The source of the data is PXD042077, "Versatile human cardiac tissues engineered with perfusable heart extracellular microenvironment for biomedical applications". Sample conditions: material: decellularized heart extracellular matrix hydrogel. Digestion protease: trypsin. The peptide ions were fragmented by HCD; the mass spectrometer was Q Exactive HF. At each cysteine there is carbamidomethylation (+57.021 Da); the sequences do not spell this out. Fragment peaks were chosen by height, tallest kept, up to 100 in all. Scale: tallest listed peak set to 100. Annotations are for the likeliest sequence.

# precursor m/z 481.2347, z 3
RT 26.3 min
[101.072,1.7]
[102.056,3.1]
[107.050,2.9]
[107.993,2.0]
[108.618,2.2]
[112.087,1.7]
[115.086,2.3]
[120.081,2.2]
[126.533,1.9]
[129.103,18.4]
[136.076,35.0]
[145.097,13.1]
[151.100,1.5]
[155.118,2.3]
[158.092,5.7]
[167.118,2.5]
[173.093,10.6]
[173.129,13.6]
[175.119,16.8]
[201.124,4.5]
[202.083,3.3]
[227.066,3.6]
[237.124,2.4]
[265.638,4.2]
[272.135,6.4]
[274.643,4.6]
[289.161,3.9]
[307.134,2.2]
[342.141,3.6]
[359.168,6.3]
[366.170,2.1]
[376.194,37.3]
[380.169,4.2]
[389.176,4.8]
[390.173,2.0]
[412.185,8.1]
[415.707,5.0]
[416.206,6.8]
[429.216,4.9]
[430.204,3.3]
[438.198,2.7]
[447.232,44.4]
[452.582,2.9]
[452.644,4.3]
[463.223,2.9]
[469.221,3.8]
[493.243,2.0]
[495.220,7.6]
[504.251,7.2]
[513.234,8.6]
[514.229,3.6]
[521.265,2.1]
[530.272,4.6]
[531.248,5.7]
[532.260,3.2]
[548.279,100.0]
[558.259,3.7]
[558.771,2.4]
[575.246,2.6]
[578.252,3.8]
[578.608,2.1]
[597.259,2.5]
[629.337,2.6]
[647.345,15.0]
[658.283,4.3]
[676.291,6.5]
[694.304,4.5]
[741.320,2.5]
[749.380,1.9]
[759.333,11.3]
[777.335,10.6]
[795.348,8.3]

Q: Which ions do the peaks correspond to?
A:
y(5)+ 548.279
y(4)+ 447.232
y(3)+ 376.194
imm(Y) 136.076
y(1)+ 175.119
y(6)+ 647.345
TV-CO internal 173.129
TA-CO internal 145.097
TA internal 173.093
b(7)-H2O+ 777.335
b(5)-H2O+ 513.234
b(7)+ 795.348
b(4)-H2O+ 412.185
b(6)-H2O+ 676.291
y(2)-NH3+ 272.135
y(3)-NH3+ 359.168
y(1)-NH3+ 158.092
y(4)-H2O+ 429.216
b(7)-H2O++ 389.176
y(5)++ 274.643
y(5)-H2O+ 530.272
b(6)+ 694.304
TV internal 201.124
y(5)-H2O++ 265.638
y(2)+ 289.161
b(2)-H2O+ 227.066
SN internal 202.083
y(4)-NH3+ 430.204
a(1)+ 102.056
y(6)-H2O+ 629.337
imm(R-NH3) 112.087

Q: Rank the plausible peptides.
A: EDKGTYTVTASNR
Estimated confidence: 0.99